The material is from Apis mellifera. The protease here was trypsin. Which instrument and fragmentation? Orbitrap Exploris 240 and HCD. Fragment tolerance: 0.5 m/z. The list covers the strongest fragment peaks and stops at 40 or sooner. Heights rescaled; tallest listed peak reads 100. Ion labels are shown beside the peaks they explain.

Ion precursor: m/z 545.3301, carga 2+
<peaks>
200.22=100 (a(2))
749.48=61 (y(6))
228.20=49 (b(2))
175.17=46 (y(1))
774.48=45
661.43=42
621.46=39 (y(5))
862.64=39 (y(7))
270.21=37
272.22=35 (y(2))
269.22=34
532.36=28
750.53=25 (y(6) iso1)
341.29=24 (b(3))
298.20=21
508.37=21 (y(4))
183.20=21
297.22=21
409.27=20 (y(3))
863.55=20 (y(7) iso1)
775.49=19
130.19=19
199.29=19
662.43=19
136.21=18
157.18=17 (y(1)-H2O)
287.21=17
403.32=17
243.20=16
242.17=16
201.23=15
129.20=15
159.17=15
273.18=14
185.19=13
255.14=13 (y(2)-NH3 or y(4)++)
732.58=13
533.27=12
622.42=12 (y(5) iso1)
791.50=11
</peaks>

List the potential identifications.
NLIQLVHPR
Probability correct: 99%

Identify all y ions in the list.
y1, y2, y3, y4, y5, y6 and y7.

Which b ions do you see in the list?
b2 and b3.

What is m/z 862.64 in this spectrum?
The peak at m/z 862.64 belongs to y(7), i.e. the last 7 residues (IQLVHPR), charge 1+.